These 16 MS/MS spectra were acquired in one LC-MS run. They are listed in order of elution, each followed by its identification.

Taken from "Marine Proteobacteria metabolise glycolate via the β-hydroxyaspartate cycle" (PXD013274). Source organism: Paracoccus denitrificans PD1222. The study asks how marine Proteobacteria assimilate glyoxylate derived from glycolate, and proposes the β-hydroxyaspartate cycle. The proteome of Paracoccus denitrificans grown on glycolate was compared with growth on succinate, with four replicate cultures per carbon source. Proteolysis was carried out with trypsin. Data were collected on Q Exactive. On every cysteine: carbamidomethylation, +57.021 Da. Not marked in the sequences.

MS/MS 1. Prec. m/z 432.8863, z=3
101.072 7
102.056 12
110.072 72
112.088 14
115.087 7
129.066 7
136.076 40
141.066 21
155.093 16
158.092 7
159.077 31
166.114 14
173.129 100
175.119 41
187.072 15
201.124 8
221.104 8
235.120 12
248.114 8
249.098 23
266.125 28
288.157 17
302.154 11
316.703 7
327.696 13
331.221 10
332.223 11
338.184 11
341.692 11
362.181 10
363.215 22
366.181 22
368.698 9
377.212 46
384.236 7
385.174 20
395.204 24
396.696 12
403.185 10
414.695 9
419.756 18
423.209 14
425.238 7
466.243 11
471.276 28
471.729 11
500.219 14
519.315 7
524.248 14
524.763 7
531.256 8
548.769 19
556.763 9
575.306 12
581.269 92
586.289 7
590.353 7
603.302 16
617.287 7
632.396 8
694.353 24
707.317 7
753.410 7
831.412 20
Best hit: SLHQHIGEGYR
Reliability: 99%
Species: Paracoccus denitrificans
Ion assignments: 173.129 [a2] | 581.269 [y5] | 110.072 [immonium H] | 175.119 [y1] | 136.076 [immonium Y] | 159.077 [internal GE-CO] | 266.125 [internal HQ] | 694.353 [y6] | 395.204 [y3] | 366.181 [y9(3+)] | 831.412 [y7] | 548.769 [y9(2+)] | 603.302 [b5] | 187.072 [internal GE] | 524.248 [y4] | 112.088 [immonium R-NH3] | 102.056 [immonium E] | 575.306 [a5] | 471.729 [b9-NH3(2+)] | 302.154 [b5(2+)] | 338.184 [b3] | 466.243 [b4] | 403.185 [internal HQH] | 201.124 [b2] | 101.072 [immonium Q] | 158.092 [y1-NH3]

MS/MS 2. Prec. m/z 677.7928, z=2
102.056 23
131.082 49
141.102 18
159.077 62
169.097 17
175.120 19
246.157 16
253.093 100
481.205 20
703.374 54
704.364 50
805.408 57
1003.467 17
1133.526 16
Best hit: SAEDM(ox)TETEVAR
Reliability: 90%
Species: Paracoccus denitrificans
Ion assignments: 159.077 [b2] | 805.408 [y7] | 704.364 [y6] | 131.082 [a2] | 102.056 [immonium E] | 175.120 [y1] | 1003.467 [y9-CH4SO] | 246.157 [y2]

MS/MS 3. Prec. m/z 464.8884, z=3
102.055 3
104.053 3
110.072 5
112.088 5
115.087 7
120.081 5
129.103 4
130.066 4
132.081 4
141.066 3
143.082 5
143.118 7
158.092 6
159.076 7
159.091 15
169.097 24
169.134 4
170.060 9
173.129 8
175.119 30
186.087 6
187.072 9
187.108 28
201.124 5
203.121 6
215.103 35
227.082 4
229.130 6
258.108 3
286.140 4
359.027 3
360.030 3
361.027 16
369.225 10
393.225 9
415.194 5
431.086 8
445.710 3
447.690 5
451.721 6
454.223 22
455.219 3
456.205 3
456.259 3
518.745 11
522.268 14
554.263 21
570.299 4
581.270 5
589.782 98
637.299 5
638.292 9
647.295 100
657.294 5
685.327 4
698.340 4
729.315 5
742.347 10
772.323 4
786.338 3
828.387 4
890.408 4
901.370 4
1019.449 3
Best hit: VDAAENRDEFAR
Reliability: 99%
Species: Paracoccus denitrificans
Ion assignments: 647.295 [y11(2+)] | 589.782 [y10(2+)] | 215.103 [b2] | 175.119 [y1] | 187.108 [a2] | 454.223 [y7(2+)] | 554.263 [y9(2+)] | 522.268 [y4] | 518.745 [y8(2+)] | 638.292 [y11-H2O(2+)] | 393.225 [y3] | 187.072 [internal DA] | 115.087 [internal AA-CO] | 159.076 [internal DA-CO] | 158.092 [y1-NH3] | 229.130 [y2-NH3] | 581.270 [y10-NH3(2+)] | 143.082 [internal AA] | 112.088 [immonium R-NH3] | 120.081 [immonium F] | 637.299 [y5] | 890.408 [y7-NH3] | 286.140 [b3] | 258.108 [internal DAA] | 1019.449 [y8-NH3] | 445.710 [y7-NH3(2+)] | 102.055 [immonium E]

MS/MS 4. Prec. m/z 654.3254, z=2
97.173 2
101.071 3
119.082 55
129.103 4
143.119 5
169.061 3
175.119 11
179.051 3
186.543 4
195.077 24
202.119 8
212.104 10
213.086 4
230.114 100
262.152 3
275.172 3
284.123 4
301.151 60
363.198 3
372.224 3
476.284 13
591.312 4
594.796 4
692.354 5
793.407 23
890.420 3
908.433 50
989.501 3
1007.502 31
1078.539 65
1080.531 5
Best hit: TQAVDTTDLTSR
Reliability: 99%
Species: Paracoccus denitrificans
Ion assignments: 230.114 [b2] | 1078.539 [y10] | 301.151 [b3] | 908.433 [y8] | 1007.502 [y9] | 793.407 [y7] | 476.284 [y4] | 175.119 [y1] | 212.104 [b2-H2O] | 202.119 [a2] | 692.354 [y6] | 213.086 [b2-NH3] | 591.312 [y5] | 284.123 [b3-NH3] | 594.796 [y11-H2O(2+)] | 890.420 [y8-H2O] | 262.152 [y2] | 101.071 [immonium Q] | 363.198 [y3]

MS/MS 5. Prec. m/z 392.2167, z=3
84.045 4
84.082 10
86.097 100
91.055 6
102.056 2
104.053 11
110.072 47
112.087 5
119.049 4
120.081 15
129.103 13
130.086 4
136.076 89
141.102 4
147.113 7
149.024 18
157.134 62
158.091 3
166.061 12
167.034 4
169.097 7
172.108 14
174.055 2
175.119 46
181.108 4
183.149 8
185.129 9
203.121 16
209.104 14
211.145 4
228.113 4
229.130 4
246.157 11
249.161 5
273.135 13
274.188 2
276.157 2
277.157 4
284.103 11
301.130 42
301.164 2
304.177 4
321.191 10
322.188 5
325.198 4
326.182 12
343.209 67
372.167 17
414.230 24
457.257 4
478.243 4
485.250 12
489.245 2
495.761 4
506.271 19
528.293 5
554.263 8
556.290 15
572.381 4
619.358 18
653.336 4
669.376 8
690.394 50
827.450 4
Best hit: ALYHALYPAR
Reliability: 99%
Species: Paracoccus denitrificans
Ion assignments: 86.097 [immonium L/I] | 136.076 [immonium Y] | 343.209 [y3] | 157.134 [a2] | 690.394 [y6] | 110.072 [immonium H] | 175.119 [y1] | 301.130 [internal YH] | 414.230 [y7(2+)] | 506.271 [y4] | 619.358 [y5] | 372.167 [internal YHA] | 556.290 [b5] | 172.108 [y3(2+)] | 209.104 [internal HA] | 273.135 [internal YH-CO] | 485.250 [b4] | 326.182 [y3-NH3] | 246.157 [y2] | 185.129 [b2] | 669.376 [b6] | 169.097 [internal PA] | 528.293 [a5] | 249.161 [internal LY-CO] | 322.188 [internal HAL] | 112.087 [immonium R-NH3] | 827.450 [y7] | 495.761 [y8(2+)] | 141.102 [internal PA-CO] | 457.257 [a4] | 229.130 [y2-NH3] | 181.108 [internal HA-CO] | 325.198 [y3-H2O] | 277.157 [internal LY] | 158.091 [y1-NH3] | 489.245 [y4-NH3]

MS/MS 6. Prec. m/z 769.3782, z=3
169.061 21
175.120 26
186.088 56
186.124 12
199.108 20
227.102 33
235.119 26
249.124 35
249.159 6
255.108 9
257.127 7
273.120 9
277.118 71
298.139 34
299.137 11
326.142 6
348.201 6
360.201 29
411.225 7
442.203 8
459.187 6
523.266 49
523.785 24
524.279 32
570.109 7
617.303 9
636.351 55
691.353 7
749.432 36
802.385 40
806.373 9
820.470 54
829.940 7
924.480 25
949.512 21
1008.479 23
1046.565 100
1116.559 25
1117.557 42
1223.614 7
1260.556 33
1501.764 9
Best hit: ANSADPHLGPDGQPEALLYGQR
Reliability: 99%
Species: Paracoccus denitrificans
Ion assignments: 1046.565 [y9] | 186.088 [b2] | 636.351 [y5] | 820.470 [y7] | 523.266 [y4] | 749.432 [y6] | 298.139 [internal PEA] | 1260.556 [b13] | 227.102 [internal PE] | 360.201 [y3] | 235.119 [internal PH] | 175.120 [y1] | 924.480 [y17(2+)] | 523.785 [y9(2+)] | 949.512 [y8] | 169.061 [b2-NH3] | 199.108 [internal PE-CO] | 255.108 [b3-H2O] | 617.303 [internal PHLGPD] | 273.120 [b3] | 411.225 [internal PEAL] | 459.187 [b5]

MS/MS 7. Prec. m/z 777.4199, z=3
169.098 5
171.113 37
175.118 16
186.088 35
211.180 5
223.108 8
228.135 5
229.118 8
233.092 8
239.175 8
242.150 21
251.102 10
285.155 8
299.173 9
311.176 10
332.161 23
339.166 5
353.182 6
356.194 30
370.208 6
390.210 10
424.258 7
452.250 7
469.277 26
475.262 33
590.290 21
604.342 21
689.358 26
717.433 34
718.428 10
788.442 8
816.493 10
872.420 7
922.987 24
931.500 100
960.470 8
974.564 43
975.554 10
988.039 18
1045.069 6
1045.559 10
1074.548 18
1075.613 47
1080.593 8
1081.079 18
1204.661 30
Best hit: AVANLPGRPPLVANGDVVDAASAR
Reliability: 90%
Species: Paracoccus denitrificans
Ion assignments: 931.500 [y19(2+)] | 171.113 [b2] | 186.088 [internal AN] | 475.262 [y5] | 356.194 [b4] | 689.358 [y7] | 469.277 [b5] | 922.987 [y19-NH3(2+)] | 242.150 [b3] | 590.290 [y6] | 988.039 [y20(2+)] | 175.118 [y1] | 299.173 [internal ANL] | 285.155 [internal VAN] | 960.470 [y10] | 1080.593 [y22(2+)] | 452.250 [b5-NH3] | 1045.069 [y21(2+)] | 339.166 [b4-NH3] | 228.135 [internal NL]

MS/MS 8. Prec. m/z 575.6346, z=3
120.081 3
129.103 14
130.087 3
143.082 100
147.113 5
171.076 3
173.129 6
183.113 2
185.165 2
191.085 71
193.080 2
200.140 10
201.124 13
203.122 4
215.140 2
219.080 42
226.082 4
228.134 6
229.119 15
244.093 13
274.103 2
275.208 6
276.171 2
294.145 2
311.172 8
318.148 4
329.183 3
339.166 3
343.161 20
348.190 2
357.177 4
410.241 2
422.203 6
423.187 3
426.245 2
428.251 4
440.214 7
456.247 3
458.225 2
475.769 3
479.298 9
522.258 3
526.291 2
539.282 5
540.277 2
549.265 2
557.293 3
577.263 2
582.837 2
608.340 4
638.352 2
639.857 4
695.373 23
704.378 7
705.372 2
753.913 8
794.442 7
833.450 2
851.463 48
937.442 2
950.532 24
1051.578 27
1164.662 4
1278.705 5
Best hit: SMVENLTVGVSEGFKK
Reliability: 99%
Species: Paracoccus denitrificans
Ion assignments: 191.085 [a2] | 851.463 [y8] | 219.080 [b2] | 1051.578 [y10] | 950.532 [y9] | 695.373 [y6] | 343.161 [internal VEN] | 229.119 [internal VE] | 129.103 [y1-H2O] | 201.124 [internal TV] | 244.093 [internal EN] | 200.140 [internal NL-CO] | 479.298 [y4] | 753.913 [y14(2+)] | 311.172 [internal NLT-H2O] | 704.378 [y13(2+)] | 794.442 [y7] | 275.208 [y2] | 173.129 [internal TV-CO] | 228.134 [internal NL] | 147.113 [y1] | 1278.705 [y12] | 639.857 [y12(2+)] | 226.082 [internal EN-H2O] | 608.340 [y5] | 318.148 [b3] | 1164.662 [y11] | 357.177 [internal ENL] | 428.251 [internal NLTV] | 329.183 [internal NLT] | 120.081 [immonium F] | 456.247 [internal VENL] | 339.166 [internal ENL-H2O] | 475.769 [y9(2+)] | 130.087 [y1-NH3] | 276.171 [internal FK] | 348.190 [y6(2+)] | 526.291 [y10(2+)] | 458.225 [internal ENLT] | 183.113 [internal TV-H2O] | 215.140 [internal LT] | 274.103 [internal SEG] | 582.837 [y11(2+)] | 833.450 [y8-H2O]

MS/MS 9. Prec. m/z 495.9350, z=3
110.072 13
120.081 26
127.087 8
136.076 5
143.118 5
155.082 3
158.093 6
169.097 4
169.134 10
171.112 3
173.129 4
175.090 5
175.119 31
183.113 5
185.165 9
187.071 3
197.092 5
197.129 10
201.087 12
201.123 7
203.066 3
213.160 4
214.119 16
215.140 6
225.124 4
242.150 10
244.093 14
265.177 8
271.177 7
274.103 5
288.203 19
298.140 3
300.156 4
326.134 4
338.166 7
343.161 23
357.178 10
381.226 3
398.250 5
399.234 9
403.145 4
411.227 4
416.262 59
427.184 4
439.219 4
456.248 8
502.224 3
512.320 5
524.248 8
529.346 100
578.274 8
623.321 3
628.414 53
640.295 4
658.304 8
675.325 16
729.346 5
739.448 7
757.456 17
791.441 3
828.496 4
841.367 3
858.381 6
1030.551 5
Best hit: VNELSDAEVLQIR
Reliability: 99%
Species: Paracoccus denitrificans
Ion assignments: 529.346 [y4] | 416.262 [y3] | 628.414 [y5] | 175.119 [y1] | 343.161 [b3] | 288.203 [y2] | 757.456 [y6] | 214.119 [b2] | 244.093 [internal NE] | 201.087 [internal AE] | 357.178 [internal NEL] | 242.150 [internal LQ] | 399.234 [y3-NH3] | 185.165 [internal VL-CO] | 265.177 [y4(2+)] | 658.304 [b6] | 456.248 [b4] | 271.177 [y2-NH3] | 201.123 [internal LS] | 739.448 [y6-H2O] | 158.093 [y1-NH3] | 858.381 [b8] | 183.113 [internal LS-H2O] | 512.320 [y4-NH3] | 1030.551 [y9] | 274.103 [internal SDA] | 729.346 [b7] | 398.250 [y3-H2O] | 197.092 [b2-NH3] | 403.145 [internal SDAE] | 173.129 [internal LS-CO] | 213.160 [internal VL] | 300.156 [internal AEV] | 326.134 [b3-NH3] | 439.219 [b4-NH3] | 640.295 [b6-H2O] | 828.496 [y7] | 203.066 [internal SD] | 187.071 [internal DA]

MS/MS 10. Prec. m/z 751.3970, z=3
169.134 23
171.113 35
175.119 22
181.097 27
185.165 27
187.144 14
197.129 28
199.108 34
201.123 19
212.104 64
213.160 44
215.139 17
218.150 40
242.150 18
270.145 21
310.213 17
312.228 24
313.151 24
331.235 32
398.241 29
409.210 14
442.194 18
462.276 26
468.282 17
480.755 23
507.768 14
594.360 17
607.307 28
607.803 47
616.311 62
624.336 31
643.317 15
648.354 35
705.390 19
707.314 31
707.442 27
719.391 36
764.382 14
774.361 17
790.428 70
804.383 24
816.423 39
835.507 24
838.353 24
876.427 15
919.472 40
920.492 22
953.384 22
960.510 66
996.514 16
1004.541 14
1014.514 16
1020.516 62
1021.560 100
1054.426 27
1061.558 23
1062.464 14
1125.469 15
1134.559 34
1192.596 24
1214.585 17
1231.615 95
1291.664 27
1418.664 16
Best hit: TPAKPVLQGEPNTEAAWMLAK
Reliability: 99%
Species: Paracoccus denitrificans
Ion assignments: 1021.560 [b10] | 1231.615 [y11] | 790.428 [y7] | 212.104 [internal PN] | 1020.516 [y9] | 616.311 [y11(2+)] | 607.803 [y11-NH3(2+)] | 213.160 [internal VL] | 218.150 [y2] | 919.472 [y8] | 719.391 [y6] | 171.113 [a2] | 648.354 [y5] | 1134.559 [y10] | 199.108 [b2] | 331.235 [y3] | 624.336 [internal PVLQGE] | 398.241 [b4] | 197.129 [internal PV] | 607.307 [y11-H2O(2+)] | 181.097 [b2-H2O] | 185.165 [internal VL-CO] | 707.442 [b7] | 462.276 [y4] | 313.151 [internal PNT] | 835.507 [b8] | 169.134 [internal PV-CO] | 270.145 [b3] | 201.123 [y2-NH3] | 242.150 [a3] | 442.194 [internal EPNT] | 594.360 [b6] | 1214.585 [y11-NH3] | 310.213 [internal PVL] | 1004.541 [b10-NH3]

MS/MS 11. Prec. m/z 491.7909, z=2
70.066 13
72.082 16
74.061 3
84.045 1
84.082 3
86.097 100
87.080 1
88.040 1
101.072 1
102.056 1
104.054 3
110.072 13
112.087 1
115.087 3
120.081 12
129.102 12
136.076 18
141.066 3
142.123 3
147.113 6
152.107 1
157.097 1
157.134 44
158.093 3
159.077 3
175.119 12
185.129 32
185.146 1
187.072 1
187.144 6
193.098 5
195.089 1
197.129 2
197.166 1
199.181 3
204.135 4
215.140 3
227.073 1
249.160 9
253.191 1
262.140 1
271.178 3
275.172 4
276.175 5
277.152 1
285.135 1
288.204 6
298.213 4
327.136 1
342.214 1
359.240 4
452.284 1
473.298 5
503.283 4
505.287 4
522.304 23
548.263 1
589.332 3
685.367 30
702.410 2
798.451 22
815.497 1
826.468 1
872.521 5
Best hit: ALLYYALR
Reliability: 99%
Species: Paracoccus denitrificans
Ion assignments: 86.097 [immonium L/I] | 157.134 [a2] | 185.129 [b2] | 685.367 [y5] | 522.304 [y4] | 798.451 [y6] | 136.076 [immonium Y] | 175.119 [y1] | 288.204 [y2] | 359.240 [y3] | 298.213 [b3] | 158.093 [y1-NH3] | 271.178 [y2-NH3] | 342.214 [y3-NH3] | 112.087 [immonium R-NH3] | 327.136 [internal YY]

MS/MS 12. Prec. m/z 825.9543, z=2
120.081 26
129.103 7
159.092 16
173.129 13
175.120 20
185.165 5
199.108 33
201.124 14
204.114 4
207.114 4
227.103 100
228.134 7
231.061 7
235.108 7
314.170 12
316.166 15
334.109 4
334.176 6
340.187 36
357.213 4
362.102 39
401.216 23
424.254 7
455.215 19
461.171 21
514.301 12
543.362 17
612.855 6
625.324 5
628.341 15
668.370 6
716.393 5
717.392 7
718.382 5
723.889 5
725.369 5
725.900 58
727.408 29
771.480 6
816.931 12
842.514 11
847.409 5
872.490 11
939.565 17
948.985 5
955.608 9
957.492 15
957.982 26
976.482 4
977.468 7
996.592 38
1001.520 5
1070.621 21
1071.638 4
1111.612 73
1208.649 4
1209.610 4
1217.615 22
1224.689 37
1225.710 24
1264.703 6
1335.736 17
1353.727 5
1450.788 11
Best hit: VTPELDGLVVNLPER
Reliability: 99%
Species: Paracoccus denitrificans
Ion assignments: 1111.612 [y10] | 725.900 [y13(2+)] | 996.592 [y9] | 1224.689 [y11] | 340.187 [internal PEL] | 727.408 [y6] | 401.216 [y3] | 175.120 [y1] | 455.215 [internal PELD] | 1335.736 [y12-H2O] | 939.565 [y8] | 628.341 [y5] | 201.124 [b2] | 173.129 [a2] | 514.301 [y4] | 1450.788 [y13] | 424.254 [internal VNLP] | 717.392 [y13-NH3(2+)] | 612.855 [y11(2+)] | 668.370 [y12-H2O(2+)] | 1353.727 [y12] | 625.324 [internal PELDGL]

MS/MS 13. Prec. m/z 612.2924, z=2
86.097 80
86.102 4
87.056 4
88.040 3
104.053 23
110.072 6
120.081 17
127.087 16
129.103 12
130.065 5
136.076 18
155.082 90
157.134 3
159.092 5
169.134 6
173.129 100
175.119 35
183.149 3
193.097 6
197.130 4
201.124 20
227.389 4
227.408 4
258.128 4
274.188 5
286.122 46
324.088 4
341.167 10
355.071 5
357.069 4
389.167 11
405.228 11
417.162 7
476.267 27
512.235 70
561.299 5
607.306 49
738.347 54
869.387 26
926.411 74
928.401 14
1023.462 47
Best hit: SLPGMMMAMVR
Reliability: 99%
Species: Paracoccus denitrificans
Ion assignments: 173.129 [a2] | 155.082 [internal PG] | 86.097 [immonium L/I] | 926.411 [y8] | 512.235 [y9(2+)] | 738.347 [y6] | 607.306 [y5] | 1023.462 [y9] | 286.122 [internal PGM] | 175.119 [y1] | 476.267 [y4] | 869.387 [y7] | 104.053 [immonium M] | 201.124 [b2] | 127.087 [internal PG-CO] | 405.228 [y3] | 417.162 [internal PGMM] | 274.188 [y2]

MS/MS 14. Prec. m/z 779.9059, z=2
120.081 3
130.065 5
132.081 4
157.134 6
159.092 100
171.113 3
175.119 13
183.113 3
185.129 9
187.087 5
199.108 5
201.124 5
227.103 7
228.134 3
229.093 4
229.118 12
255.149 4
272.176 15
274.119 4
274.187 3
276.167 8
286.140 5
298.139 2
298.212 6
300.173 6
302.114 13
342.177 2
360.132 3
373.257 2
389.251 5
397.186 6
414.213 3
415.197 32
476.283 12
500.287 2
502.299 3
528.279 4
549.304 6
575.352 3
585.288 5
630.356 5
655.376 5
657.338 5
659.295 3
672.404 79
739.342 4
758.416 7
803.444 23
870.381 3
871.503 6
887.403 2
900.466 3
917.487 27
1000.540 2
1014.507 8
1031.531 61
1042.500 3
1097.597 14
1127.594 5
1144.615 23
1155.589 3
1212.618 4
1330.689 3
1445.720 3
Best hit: IDWLNNMPVSLTR
Reliability: 99%
Species: Paracoccus denitrificans
Ion assignments: 159.092 [immonium W] | 672.404 [y6] | 1031.531 [y9] | 415.197 [b3] | 917.487 [y8] | 1144.615 [y10] | 803.444 [y7] | 272.176 [internal WL-CO] | 175.119 [y1] | 302.114 [internal DW] | 229.118 [b2] | 476.283 [y4] | 1014.507 [y9-NH3] | 276.167 [y2] | 300.173 [internal WL] | 397.186 [b3-H2O] | 657.338 [y11-NH3(2+)] | 201.124 [a2] | 655.376 [y6-NH3] | 1127.594 [y10-NH3] | 389.251 [y3] | 739.342 [b6-NH3] | 274.119 [internal DW-CO] | 528.279 [b4] | 229.093 [internal NN] | 1445.720 [y12] | 360.132 [internal NNM] | 1330.689 [y11] | 228.134 [internal LN] | 575.352 [y5] | 414.213 [internal WLN] | 870.381 [b7-NH3] | 900.466 [y8-NH3] | 342.177 [internal LNN] | 887.403 [b7] | 500.287 [a4]
Likely co-fragmented peptide: ALLLDEPTSALDPELQQEVVR (3+, m/z 779.42): 185.129 [b2] | 274.187 [y2] | 298.212 [b3] | 373.257 [y3] | 502.299 [y4] | 630.356 [y5] | 758.416 [y6] | 871.503 [y7] | 1000.540 [y8] | 1097.597 [y9] | 1212.618 [y10]

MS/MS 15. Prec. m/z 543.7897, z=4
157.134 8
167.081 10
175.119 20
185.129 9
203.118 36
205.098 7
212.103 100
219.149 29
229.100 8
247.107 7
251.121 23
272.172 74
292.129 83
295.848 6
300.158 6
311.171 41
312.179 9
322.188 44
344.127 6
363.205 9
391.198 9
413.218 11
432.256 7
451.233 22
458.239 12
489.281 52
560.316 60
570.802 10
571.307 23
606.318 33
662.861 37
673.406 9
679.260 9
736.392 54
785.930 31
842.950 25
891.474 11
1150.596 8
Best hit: SGFVPNVFLALAHRPDEFR
Reliability: 99%
Species: Paracoccus denitrificans
Ion assignments: 292.129 [b3] | 736.392 [y12(2+)] | 322.188 [y2] | 311.171 [internal VPN] | 662.861 [y11(2+)] | 606.318 [y10(2+)] | 785.930 [y13(2+)] | 842.950 [y14(2+)] | 451.233 [y3] | 175.119 [y1] | 458.239 [internal FVPN] | 891.474 [y15(2+)] | 570.802 [y9(2+)] | 391.198 [b4] | 363.205 [a4]

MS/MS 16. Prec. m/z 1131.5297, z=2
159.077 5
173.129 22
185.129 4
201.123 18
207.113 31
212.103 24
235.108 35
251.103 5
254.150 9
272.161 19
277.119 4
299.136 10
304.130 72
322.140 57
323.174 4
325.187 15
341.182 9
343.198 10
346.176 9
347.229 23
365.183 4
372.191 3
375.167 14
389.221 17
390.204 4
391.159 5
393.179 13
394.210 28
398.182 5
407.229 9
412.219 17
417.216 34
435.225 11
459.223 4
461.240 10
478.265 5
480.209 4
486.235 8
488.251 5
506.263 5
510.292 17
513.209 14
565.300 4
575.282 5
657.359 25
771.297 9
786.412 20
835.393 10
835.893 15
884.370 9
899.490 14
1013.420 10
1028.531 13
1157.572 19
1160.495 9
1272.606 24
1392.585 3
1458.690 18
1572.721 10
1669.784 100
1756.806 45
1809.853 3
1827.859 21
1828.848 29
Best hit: AYSIASPNWDEELEFYSIK
Reliability: 99%
Species: Paracoccus denitrificans
Ion assignments: 1669.784 [y13] | 304.130 [b3-H2O] | 322.140 [b3] | 1756.806 [y14] | 235.108 [b2] | 417.216 [b4-H2O] | 207.113 [a2] | 1828.848 [y15+i] | 657.359 [y5] | 1272.606 [y10] | 212.103 [internal PN] | 347.229 [y3] | 173.129 [internal SI-CO] | 1827.859 [y15] | 786.412 [y6] | 1157.572 [y9] | 272.161 [internal SIA] | 1458.690 [y11] | 201.123 [internal SI] | 510.292 [y4] | 835.893 [y13(2+)+i] | 899.490 [y7] | 513.209 [internal PNWD] | 1028.531 [y8] | 435.225 [b4] | 835.393 [y13(2+)] | 1572.721 [y12] | 299.136 [internal SPN] | 407.229 [a4] | 254.150 [internal SIA-H2O] | 771.297 [internal PNWDEE] | 488.251 [b5-H2O] | 575.282 [b6-H2O] | 251.103 [internal YS] | 506.263 [b5] | 478.265 [a5] | 398.182 [internal PNW] | 159.077 [internal AS] | 277.119 [internal EF] | 390.204 [internal LEF] | 185.129 [internal IA] | 372.191 [internal LEF-H2O] | 1809.853 [y15-H2O]